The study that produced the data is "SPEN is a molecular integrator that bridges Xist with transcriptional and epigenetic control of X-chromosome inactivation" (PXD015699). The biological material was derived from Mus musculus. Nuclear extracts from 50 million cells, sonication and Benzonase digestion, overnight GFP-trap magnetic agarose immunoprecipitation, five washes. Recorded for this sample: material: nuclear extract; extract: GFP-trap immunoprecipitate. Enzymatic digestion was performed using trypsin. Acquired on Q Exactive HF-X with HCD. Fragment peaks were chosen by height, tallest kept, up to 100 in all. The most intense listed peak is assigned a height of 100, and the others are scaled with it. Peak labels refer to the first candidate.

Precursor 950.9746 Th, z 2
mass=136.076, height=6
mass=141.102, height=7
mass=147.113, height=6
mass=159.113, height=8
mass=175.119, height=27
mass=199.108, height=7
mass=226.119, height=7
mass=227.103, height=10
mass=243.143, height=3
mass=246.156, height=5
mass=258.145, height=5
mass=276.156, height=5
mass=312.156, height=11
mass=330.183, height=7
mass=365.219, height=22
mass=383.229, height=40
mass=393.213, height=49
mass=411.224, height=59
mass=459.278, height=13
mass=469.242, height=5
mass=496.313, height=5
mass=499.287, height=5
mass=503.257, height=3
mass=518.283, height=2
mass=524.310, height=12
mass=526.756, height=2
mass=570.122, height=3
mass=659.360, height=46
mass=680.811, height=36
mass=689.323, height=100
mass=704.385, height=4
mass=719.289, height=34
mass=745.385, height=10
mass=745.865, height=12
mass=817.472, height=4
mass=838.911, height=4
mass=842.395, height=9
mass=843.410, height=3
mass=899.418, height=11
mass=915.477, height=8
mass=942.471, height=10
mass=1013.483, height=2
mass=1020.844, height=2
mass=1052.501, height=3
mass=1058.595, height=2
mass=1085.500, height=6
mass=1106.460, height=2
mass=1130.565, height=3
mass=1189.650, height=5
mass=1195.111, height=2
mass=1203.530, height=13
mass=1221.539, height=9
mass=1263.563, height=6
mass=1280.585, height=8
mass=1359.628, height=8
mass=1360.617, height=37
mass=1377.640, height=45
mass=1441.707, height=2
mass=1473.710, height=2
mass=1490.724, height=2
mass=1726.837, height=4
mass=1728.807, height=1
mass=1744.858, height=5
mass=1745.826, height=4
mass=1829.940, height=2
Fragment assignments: 175.119 (y1 +R), 459.278 (y3 +QR), 659.360 (y5 +AE), 1052.501 (y8 +MFD), 526.756 (y8^2), 1280.585 (y10 +PM), 1377.640 (y11 +P), 689.323 (y11^2), 1490.724 (y12 +I), 745.865 (y12^2), 838.911 (y14^2 +SV), 312.156 (b3 +(pyro)-QLS), 411.224 (b4 +V), 524.310 (b5 +I), 1726.837 (b15), 1263.563 (y10-17), 1359.628 (y11-18), 1360.617 (y11-17), 680.811 (y11-17^2), 1473.710 (y12-17), 393.213 (b4-18), 383.229 (a4), 496.313 (a5), 942.471 (precursor-17^2), 719.289 (int PPMMFD)
Peptide candidates:
1. (pyro)-QLSVIPPMMFDAEQRR | 99%
PTMs: cyclisation to pyroglutamate on the N-terminus
Intensity explained: 72%
Backbone bonds with an ion: 9 of 15
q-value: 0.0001
From protein: Nuclear receptor corepressor 1 (Ncor1, Q60974)
Protein positions: 399-414
Neutral mass: 1899.935 Da
Stretches of unproven order: Q1-L2, P7-M8, M9-D11, A12-E13, Q14-R15